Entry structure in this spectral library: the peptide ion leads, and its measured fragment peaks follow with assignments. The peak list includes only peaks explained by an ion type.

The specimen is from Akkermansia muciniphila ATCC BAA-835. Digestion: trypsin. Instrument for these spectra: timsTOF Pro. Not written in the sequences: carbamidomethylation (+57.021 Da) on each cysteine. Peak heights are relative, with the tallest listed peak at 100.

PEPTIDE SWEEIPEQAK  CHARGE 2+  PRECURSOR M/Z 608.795
572.302 ... 100 = y5
943.471 ... 45 = y8
814.426 ... 29 = y7
532.203 ... 29 = b4
685.385 ... 26 = y6
274.119 ... 22 = b2
246.124 ... 22 = a2
403.161 ... 17 = b3
645.285 ... 11 = b5
1216.583 ... 10 = prec
925.458 ... 9 = y8-18
617.292 ... 7 = a5
1129.549 ... 6 = y9
1112.526 ... 5 = y9-17
514.189 ... 4 = b4-18
426.196 ... 4 = PEQA internal
346.207 ... 4 = y3
796.420 ... 3 = y7-18
504.208 ... 3 = a4
445.169 ... 3 = WEE internal
475.251 ... 3 = y4
599.787 ... 2 = prec-18(2+)
555.273 ... 2 = y5-17
554.293 ... 2 = y5-18
316.128 ... 2 = WE internal
627.278 ... 2 = b5-18
329.180 ... 1 = y3-17
999.444 ... 1 = b8
667.372 ... 1 = y6-18
Confidence: near certain

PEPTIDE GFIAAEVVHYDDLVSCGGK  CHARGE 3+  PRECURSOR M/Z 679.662
1719.797 ... 100 = y16
1832.880 ... 54 = y17
1648.759 ... 52 = y15
1577.729 ... 16 = y14
318.181 ... 12 = b3
1448.688 ... 9 = y13
261.161 ... 8 = y3
1113.484 ... 6 = y10
607.283 ... 6 = y6
675.308 ... 5 = y12(2+)
421.182 ... 5 = y4
950.424 ... 4 = y9
389.217 ... 4 = b4
508.216 ... 4 = y5
780.365 ... 4 = y14-18(2+)
720.364 ... 3 = y7
399.222 ... 3 = AEVV internal
557.251 ... 3 = y10(2+)
625.781 ... 3 = y11(2+)
460.250 ... 2 = b5
403.176 ... 2 = y4-18
673.656 ... 2 = prec-18(3+)
1250.533 ... 2 = y11
432.259 ... 2 = a5
Confidence: near certain

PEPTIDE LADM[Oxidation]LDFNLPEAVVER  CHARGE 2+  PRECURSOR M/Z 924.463
1847.918 ... 100 = prec
799.425 ... 47 = y7
912.513 ... 13 = y8
403.228 ... 11 = y3
447.188 ... 9 = b4
822.363 ... 8 = b7
532.276 ... 7 = a5
936.407 ... 7 = b8
1663.785 ... 7 = y14
1049.494 ... 6 = b9
560.272 ... 6 = b5
502.297 ... 5 = y4
1173.621 ... 4 = y10
1032.469 ... 4 = b9-17
304.160 ... 4 = y2
675.301 ... 3 = b6
1026.564 ... 3 = y9
919.390 ... 3 = b8-17
263.067 ... 3 = DM[Oxidation] internal
573.332 ... 2 = y5
496.273 ... 2 = b5-64
702.371 ... 2 = y6
867.914 ... 2 = y15(2+)
375.202 ... 1 = FNL internal
774.892 ... 1 = y13(2+)
587.320 ... 1 = y10(2+)
Confidence: near certain

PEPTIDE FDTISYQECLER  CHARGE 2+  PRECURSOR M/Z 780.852
1084.467 ... 100 = y8
997.437 ... 52 = y7
834.373 ... 31 = y6
364.147 ... 30 = b3
706.317 ... 30 = y5
1197.545 ... 17 = y9
577.274 ... 15 = y4
564.264 ... 15 = b5
346.138 ... 14 = b3-18
640.796 ... 13 = y10-18(2+)
449.236 ... 12 = a4
477.233 ... 12 = b4
417.247 ... 10 = y3
459.222 ... 8 = b4-18
816.364 ... 7 = y6-18
546.251 ... 7 = b5-18
709.324 ... 6 = b6-18
698.309 ... 5 = y11-18(2+)
263.103 ... 5 = b2
1066.452 ... 4 = y8-18
499.224 ... 3 = y7(2+)
417.198 ... 3 = DTIS internal
304.162 ... 3 = y2
Confidence: near certain